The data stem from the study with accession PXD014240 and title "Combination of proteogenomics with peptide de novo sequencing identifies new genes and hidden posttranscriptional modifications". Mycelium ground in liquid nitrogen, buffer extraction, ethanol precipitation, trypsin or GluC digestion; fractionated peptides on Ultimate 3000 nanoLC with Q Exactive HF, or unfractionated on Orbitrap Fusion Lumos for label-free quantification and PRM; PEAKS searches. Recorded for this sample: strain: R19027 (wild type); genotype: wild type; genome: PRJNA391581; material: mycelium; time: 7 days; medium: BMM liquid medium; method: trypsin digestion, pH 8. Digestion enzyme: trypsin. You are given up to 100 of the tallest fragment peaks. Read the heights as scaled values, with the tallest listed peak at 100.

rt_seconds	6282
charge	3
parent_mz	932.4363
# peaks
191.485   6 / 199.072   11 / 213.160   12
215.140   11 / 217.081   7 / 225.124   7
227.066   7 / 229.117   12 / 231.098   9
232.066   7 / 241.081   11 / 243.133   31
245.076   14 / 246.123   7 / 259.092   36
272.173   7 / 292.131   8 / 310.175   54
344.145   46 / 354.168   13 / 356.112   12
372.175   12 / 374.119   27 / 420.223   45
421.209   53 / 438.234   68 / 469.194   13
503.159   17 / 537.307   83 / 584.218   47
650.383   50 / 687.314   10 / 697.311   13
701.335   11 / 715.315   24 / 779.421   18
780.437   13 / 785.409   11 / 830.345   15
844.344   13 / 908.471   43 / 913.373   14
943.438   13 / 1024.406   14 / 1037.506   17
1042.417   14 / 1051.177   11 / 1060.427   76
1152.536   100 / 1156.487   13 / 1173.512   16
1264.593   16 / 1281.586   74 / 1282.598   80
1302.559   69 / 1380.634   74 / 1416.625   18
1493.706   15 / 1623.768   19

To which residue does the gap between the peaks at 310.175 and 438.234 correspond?
A difference of 128.059 is observed; it matches glutamine (Q), residue mass 128.059.

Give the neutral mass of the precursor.
First m/z − 1.00728, then × 3: 2794.287 Da.

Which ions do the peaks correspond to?
y2 +YK = 310.175 | y3 +Q = 438.234 | y4 +V = 537.307 | y5 +L = 650.383 | y6 +E = 779.421 | y7 +E = 908.471 | y8 +E = 1037.506 | y9 +D = 1152.536 | y10 +E = 1281.586 | y11 +V = 1380.634 | b2 +EE = 259.092 | b3 +L = 372.175 | b6 +DDL = 715.315 | b7 +D = 830.345 | b9 +TE = 1060.427 | b10 +L = 1173.512 | b11 +E = 1302.559 | y3-H2O = 420.223 | y3-NH3 = 421.209 | b2-H2O = 241.081 | b3-H2O = 354.168 | b4-H2O = 469.194 | b5-H2O = 584.218 | b6-H2O = 697.311 | b8-H2O = 913.373 | b9-H2O = 1042.417 | a2 = 231.098 | a6 = 687.314 | int(DT-H2O) = 199.072 | int(LV) = 213.160 | int(EL-CO) = 215.140 | int(DT) = 217.081 | int(EL-H2O) = 225.124 | int(ED-H2O) = 227.066 | int(LD) = 229.117 | int(EL) = 243.133 | int(ED) = 245.076 | int(QY) = 292.131 | int(LDD) = 344.145 | int(EDE) = 374.119 | int(EDEE) = 503.159 | y10 13C = 1282.598

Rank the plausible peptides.
EELDDLDTELELVEDEEELVQYK
Probability correct: 0.99

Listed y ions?
y2, y3, y4, y5, y6, y7, y8, y9, y10 and y11.

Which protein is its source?
Prefoldin subunit 4 (SMACR_08267, A0A8S8ZP46), residues 53 to 75.